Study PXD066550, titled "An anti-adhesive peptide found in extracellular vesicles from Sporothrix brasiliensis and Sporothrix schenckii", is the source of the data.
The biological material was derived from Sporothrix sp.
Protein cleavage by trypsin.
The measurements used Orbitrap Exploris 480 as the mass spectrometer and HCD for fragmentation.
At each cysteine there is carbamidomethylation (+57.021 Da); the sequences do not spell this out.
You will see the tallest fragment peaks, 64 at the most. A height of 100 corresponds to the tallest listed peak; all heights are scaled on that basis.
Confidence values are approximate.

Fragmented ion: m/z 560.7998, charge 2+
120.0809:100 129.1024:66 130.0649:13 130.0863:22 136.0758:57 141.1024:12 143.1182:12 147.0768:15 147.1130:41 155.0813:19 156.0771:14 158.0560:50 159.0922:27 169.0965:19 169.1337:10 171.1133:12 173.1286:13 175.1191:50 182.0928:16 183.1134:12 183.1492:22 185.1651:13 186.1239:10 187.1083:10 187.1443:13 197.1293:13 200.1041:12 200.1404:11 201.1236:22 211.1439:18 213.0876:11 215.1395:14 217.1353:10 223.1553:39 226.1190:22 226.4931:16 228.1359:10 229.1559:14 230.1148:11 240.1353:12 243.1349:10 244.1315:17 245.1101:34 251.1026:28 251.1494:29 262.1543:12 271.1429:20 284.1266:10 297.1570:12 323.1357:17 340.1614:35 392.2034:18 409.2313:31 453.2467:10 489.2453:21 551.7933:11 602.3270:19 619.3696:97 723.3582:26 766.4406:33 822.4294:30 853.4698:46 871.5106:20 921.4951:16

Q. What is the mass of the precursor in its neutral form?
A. 1119.585 Da, where the mass equals 2 times (m/z − 1.00728).

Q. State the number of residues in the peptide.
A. The peptide has 10 residues.

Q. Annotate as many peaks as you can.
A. 175.12 y_1 +R, 262.15 y_2 +S, 723.36 y_6, 822.43 y_7 +V, 921.50 y_8 +V, 200.10 b_2 +QA, 182.09 b_2-H2O, 551.79 prec-H2O++, 228.14 internal VGA, 120.08 Imm-F, 159.09 Imm-W

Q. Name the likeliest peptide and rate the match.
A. QAVVGAWFSR
ID confidence: secure, 99%
Lower-ranked matches: none

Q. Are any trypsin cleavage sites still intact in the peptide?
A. Count: 0.

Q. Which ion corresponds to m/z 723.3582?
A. The peak at m/z 723.3582 is y_6: the last 6 residues (GAWFSR), charge 1+.

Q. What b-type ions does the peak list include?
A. b2.

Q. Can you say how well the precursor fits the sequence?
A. Error in ppm: +2.2 (calculated m/z 560.7985).